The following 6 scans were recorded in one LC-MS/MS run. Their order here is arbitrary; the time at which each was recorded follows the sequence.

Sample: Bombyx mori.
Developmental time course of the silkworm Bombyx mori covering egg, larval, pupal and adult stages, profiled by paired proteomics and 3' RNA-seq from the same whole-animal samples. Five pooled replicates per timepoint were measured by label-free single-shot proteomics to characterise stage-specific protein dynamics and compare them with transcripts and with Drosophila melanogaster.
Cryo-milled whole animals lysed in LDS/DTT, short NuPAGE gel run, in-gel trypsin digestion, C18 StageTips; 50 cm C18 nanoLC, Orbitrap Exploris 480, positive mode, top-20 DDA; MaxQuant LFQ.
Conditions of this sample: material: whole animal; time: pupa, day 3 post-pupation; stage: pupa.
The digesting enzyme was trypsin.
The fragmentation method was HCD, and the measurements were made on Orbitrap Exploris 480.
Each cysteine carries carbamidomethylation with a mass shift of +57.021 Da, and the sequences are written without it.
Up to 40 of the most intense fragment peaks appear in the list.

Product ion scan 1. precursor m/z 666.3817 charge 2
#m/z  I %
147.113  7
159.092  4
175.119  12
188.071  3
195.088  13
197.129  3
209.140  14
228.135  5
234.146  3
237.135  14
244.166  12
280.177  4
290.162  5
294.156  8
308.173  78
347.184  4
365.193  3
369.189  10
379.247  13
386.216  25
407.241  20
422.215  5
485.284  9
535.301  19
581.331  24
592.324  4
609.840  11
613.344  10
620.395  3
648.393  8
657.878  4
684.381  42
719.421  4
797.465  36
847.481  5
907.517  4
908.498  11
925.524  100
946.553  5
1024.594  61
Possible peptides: {"IGHVQIAQVPNR": 0.99}
Marked peaks: 175.119: y1; 386.216: y3; 485.284: y4; 613.344: y5; 684.381: y6; 797.465: y7; 925.524: y8; 1024.594: y9; 581.331: y10^2; 609.840: y11^2; 308.173: b3; 407.241: b4; 535.301: b5; 719.421: b7; 847.481: b8; 946.553: b9; 369.189: y3-17; 908.498: y8-17; 290.162: b3-18; 280.177: a3; 379.247: a4; 195.088: int GH; 197.129: int VP; 209.140: int HV-28; 228.135: int VQ; 237.135: int HV; 294.156: int GHV; 365.193: int HVQ; 422.215: int GHVQ
Retention time: 48.2 min

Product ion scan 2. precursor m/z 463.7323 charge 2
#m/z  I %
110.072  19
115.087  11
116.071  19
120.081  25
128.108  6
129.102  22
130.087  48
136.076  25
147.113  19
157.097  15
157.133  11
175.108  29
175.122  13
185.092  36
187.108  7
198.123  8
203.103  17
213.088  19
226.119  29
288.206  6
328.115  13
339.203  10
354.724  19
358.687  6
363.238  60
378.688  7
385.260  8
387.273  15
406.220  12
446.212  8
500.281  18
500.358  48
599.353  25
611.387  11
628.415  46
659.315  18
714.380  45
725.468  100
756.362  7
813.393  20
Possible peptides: {"DPDVDRLP": 0.99}
Marked peaks: 116.071: y1; 385.260: y3; 500.281: y4; 599.353: y5; 714.380: y6; 406.220: y7^2; 213.088: b2; 328.115: b3; 185.092: a2
Retention time: 58.7 min

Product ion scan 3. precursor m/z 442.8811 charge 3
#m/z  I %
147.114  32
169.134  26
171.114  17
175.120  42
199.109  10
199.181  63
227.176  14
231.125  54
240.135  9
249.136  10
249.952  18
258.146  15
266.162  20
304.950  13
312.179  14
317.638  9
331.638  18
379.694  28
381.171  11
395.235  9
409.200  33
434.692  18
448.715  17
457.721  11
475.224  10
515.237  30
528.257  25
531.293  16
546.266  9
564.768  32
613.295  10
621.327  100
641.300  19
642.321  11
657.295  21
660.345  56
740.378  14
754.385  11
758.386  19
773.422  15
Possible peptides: {"TPVDEKESEHR": 0.99}
Marked peaks: 175.120: y1; 312.179: y2; 528.257: y4; 657.295: y5; 457.721: y7^2; 515.237: y8^2; 564.768: y9^2; 613.295: y10^2; 409.200: y10^3; 199.109: b2; 448.715: y7-18^2; 171.114: a2
Retention time: 17.8 min

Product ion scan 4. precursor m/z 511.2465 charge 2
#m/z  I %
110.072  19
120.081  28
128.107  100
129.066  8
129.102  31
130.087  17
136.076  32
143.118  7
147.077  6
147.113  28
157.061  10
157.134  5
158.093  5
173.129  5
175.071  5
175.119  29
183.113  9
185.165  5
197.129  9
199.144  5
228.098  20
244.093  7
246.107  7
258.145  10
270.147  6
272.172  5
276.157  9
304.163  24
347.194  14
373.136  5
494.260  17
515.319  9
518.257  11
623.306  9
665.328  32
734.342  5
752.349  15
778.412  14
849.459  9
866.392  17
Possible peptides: {"[Acetyl]-INEEFAEK": 0.85}
Marked peaks: 147.113: y1; 276.157: y2; 347.194: y3; 494.260: y4; 623.306: y5; 752.349: y6; 866.392: y7; 270.147: b2; 129.102: y1-18; 130.087: y1-17; 258.145: y2-18; 734.342: y6-18; 128.107: a1; 244.093: int NE; 373.136: int NEE; 120.081: imm(F)
Retention time: 57.4 min

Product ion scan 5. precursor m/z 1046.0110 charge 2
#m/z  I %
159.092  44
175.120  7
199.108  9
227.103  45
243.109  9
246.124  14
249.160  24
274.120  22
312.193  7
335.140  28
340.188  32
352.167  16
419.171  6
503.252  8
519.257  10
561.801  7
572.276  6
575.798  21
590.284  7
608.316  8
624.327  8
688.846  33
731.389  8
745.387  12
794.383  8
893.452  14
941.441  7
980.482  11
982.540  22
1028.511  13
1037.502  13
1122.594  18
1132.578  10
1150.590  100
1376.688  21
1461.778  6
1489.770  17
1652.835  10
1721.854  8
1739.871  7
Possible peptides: {"KAVGHDGEVSGLPEIYSWF": 0.99}
Marked peaks: 352.167: y2; 941.441: y7; 608.316: b6; 794.383: b8; 893.452: b9; 980.482: b10; 1037.502: b11; 519.257: b11^2; 1150.590: b12; 575.798: b12^2; 624.327: b13^2; 1376.688: b14; 688.846: b14^2; 1489.770: b15; 745.387: b15^2; 1652.835: b16; 1739.871: b17; 1132.578: b12-18; 1721.854: b17-18; 1122.594: a12; 1461.778: a15; 199.108: int PE-28; 227.103: int PE; 246.124: int SW-28; 274.120: int SW; 340.188: int LPE; 503.252: int PEIY; 590.284: int PEIYS; 159.092: imm(W)
Retention time: 109.6 min

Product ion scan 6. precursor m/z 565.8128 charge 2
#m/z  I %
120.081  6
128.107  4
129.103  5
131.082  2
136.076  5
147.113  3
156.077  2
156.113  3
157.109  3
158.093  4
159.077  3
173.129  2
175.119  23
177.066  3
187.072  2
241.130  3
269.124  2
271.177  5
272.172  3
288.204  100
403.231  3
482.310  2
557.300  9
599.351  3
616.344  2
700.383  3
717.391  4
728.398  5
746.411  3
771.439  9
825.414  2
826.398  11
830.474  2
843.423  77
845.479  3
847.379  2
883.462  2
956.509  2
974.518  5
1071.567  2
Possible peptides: {"REVTIEDIR": 0.99}
Marked peaks: 175.119: y1; 288.204: y2; 403.231: y3; 746.411: y6; 845.479: y7; 974.518: y8; 599.351: b5; 728.398: b6; 843.423: b7; 956.509: b8; 157.109: y1-18; 158.093: y1-17; 271.177: y2-17; 269.124: b2-17; 825.414: b7-18; 826.398: b7-17; 557.300: parent-17^2
Retention time: 48.1 min